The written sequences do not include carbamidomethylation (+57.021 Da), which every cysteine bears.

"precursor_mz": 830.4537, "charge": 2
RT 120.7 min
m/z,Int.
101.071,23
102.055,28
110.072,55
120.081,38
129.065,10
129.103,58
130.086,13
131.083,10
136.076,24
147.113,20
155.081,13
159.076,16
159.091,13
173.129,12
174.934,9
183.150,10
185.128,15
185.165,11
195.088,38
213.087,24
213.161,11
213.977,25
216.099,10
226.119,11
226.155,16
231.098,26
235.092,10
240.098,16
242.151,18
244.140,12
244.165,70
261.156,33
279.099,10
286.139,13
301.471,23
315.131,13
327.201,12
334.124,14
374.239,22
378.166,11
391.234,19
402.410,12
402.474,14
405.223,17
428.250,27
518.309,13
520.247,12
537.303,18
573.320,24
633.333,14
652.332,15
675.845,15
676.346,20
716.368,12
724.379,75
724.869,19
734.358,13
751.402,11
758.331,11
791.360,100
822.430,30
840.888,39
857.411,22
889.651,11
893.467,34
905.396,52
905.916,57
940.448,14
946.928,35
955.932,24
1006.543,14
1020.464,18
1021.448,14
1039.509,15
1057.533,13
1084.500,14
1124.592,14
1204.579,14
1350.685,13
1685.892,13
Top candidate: VIPPEGYDVVTVFPK
Chance of being right: 90%
Elemental formula: C80H122N16O22 | Calculated monoisotopic mass: 1658.8920 Da
Fragment ions: 102.055 (imm. E); 120.081 (imm. F); 129.103 (y1-H2O+); 130.086 (y1-NH3+); 136.076 (imm. Y); 147.113 (y1+); 185.165 (a2+); 213.161 (b2+); 226.155 (y2-H2O+); 244.165 (y2+); 391.234 (y3+); 675.845 (y12++); 676.346 (y12++ isotope); 724.379 (y13++); 1124.592 (y10+); 1350.685 (y12+)

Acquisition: Taxon: Sus scrofa domesticus. Enzymatic digestion was performed using trypsin. MS/MS on Q Exactive HF, fragmentation by HCD.